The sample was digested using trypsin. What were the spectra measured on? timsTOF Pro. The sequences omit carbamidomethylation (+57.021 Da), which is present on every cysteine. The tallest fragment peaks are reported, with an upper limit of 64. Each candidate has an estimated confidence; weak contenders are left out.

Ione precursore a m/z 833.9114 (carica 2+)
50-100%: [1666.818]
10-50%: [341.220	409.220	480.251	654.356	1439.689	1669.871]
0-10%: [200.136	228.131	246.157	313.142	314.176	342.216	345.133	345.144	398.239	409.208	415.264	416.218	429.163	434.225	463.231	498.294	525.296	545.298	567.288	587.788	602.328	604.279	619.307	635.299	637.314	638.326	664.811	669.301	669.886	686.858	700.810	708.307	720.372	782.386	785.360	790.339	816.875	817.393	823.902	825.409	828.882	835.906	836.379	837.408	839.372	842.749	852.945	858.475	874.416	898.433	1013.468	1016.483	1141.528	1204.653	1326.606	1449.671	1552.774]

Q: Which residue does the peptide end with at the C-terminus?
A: That is arginine (R).

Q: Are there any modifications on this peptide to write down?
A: Yes (dioxidation on W9).

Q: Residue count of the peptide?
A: The peptide has 14 residues.

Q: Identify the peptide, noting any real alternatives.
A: NLLGQQDLW[+31.9898]SAYAR, 0.90

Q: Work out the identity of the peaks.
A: 200.136 is a2+, 228.131 is b2+, 246.157 is y2+, 341.220 is b3+, 398.239 is b4+, 409.220 is y3+, 463.231 is y4-NH3+, 480.251 is y4+, 567.288 is y5+, 635.299 is y10++, 654.356 is b6+, 785.360 is y6+, 825.409 is precursor-NH3++, 898.433 is y7+, 1013.468 is y8+, 1141.528 is y9+, 1326.606 is y11+, 1439.689 is y12+, 1552.774 is y13+, 1666.818 is precursor+

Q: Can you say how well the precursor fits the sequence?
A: The calculated m/z comes out at 833.9128, for an error of -1.7 ppm.

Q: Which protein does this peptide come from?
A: Prepilin-type N-terminal cleavage/methylation domain-containing protein (Amuc_1525, B2ULF9), residues 200 to 213.

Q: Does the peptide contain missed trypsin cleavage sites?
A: No.